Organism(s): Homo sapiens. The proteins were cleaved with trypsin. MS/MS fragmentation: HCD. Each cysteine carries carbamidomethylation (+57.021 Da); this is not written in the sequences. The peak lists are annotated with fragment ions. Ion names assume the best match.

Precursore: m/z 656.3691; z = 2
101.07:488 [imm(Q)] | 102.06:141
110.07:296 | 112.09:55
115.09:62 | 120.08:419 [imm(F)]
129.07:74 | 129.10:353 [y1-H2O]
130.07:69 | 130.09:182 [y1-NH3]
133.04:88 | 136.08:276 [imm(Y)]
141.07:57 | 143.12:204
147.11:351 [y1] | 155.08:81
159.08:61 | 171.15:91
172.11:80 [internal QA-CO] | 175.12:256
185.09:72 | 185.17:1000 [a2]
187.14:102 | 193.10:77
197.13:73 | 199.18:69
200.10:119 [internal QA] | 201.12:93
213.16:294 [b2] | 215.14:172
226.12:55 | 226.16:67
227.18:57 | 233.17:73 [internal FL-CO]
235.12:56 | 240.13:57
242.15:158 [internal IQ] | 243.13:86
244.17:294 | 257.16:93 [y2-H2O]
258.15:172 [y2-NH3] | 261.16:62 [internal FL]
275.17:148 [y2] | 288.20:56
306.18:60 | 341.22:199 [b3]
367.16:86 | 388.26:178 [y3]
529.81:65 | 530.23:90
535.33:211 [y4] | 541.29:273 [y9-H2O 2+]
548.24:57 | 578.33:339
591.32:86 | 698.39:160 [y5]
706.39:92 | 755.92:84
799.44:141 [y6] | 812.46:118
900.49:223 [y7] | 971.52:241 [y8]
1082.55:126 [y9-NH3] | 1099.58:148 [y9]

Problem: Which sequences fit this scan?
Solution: VIQATTYFLQK
Assignment confidence: 99%

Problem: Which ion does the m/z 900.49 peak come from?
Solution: m/z 900.49 is y7: the last 7 residues (TTYFLQK), charge 1+.

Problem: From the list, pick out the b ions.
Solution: b2 and b3.